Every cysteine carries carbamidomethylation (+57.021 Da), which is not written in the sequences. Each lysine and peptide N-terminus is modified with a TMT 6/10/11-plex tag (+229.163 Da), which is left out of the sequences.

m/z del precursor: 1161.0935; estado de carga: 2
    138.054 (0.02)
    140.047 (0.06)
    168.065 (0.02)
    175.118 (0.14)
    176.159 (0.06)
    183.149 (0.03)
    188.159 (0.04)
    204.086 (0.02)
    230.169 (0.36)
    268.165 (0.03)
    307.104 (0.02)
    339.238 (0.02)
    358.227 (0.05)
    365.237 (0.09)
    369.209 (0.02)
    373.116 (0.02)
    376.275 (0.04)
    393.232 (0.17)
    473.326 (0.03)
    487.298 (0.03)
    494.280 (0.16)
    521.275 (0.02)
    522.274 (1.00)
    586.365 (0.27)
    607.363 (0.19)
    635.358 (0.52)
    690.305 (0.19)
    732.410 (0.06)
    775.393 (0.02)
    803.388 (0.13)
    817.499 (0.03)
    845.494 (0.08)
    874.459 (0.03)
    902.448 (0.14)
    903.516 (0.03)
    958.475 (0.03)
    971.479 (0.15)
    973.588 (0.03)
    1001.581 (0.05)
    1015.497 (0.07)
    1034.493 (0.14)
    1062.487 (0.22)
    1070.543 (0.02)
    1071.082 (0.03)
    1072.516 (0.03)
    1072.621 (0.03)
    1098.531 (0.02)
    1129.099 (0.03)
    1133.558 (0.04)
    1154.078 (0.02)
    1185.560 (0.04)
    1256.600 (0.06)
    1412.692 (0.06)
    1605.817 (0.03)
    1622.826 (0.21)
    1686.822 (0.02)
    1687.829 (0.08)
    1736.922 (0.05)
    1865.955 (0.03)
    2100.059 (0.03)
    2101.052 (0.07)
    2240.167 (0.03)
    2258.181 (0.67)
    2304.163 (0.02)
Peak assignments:
b2: 522.274
b3: 635.358
cleaved tag: 230.169
y5: 586.365
y16-CH4SO: 1622.826
a3: 607.363
b1: 393.232
a2: 494.280
y1: 175.118
a1: 365.237
b5: 845.494
y9: 1015.497
b4: 732.410
y14-CH4SO: 1412.692
y12-CH4SO: 1256.600
b7: 1001.581
y11-CH4SO: 1185.560
p-CH4SO^2: 1129.099
a5: 817.499
y8: 958.475
a7: 973.588
internal PIG: 268.165
y4: 487.298
b8: 1072.621
y16: 1686.822
internal PCD: 373.116
y10-CH4SO: 1098.531
Rank 1: YEIPIGVASM(ox)GPCDVQALR 0.99
Chemical formula: C98[13C]4H166N25[15N]O31S2
Theoretical neutral mass: 2320.1758 Da
Precursor error: -1.5 ppm
Explained intensity: 59%
Bond coverage: 12 of 18
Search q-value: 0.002
Source protein: EF-hand domain-containing protein (NEMVEDRAFT_v1g245074, A7SG90)
Observed mass: 2320.172 Da
Stretches of unproven order: G6-V7, S9-M10, P12-D14, Q16-L18

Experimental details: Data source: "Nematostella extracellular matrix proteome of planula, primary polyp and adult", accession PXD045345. The origin of the sample is Nematostella vectensis. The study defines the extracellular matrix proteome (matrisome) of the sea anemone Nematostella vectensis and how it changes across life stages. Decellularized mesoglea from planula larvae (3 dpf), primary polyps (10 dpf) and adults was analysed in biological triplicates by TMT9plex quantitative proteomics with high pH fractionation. Recorded for this sample: material: decellularized mesoglea (extracellular matrix). Protein cleavage by trypsin. Source instrument: Q Exactive.